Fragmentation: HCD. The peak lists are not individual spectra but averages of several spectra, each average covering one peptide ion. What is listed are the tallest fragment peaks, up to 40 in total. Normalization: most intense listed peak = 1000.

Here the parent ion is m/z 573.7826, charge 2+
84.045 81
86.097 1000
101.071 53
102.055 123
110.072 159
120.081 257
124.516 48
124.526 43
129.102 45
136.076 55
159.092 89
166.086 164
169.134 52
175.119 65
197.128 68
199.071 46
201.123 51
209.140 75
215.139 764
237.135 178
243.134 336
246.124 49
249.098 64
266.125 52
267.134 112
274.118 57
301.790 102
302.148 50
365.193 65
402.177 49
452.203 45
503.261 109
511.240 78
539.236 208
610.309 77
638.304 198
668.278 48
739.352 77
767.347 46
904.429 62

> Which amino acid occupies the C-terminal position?
Residue: phenylalanine (F).

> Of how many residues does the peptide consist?
9 residues.

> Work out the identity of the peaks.
84.045 → imm. E-H2O
86.097 → imm. L/I
101.071 → imm. Q
102.055 → imm. E
110.072 → imm. H
120.081 → imm. F
159.092 → imm. W
166.086 → y1
201.123 → internal VT
209.140 → internal HV-CO
215.139 → a2
237.135 → internal HV
243.134 → b2
246.124 → internal SW-CO
266.125 → internal QH
267.134 → y2
274.118 → internal SW
365.193 → internal QHV
402.177 → internal SWQ
452.203 → internal WQH
503.261 → y4
539.236 → internal SWQH
904.429 → y7

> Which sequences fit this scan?
LESWQHVTF (very high)

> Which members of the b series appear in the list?
b2.

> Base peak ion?
The identity of the m/z 86.097 peak is imm. L/I: the immonium ion of leucine or isoleucine.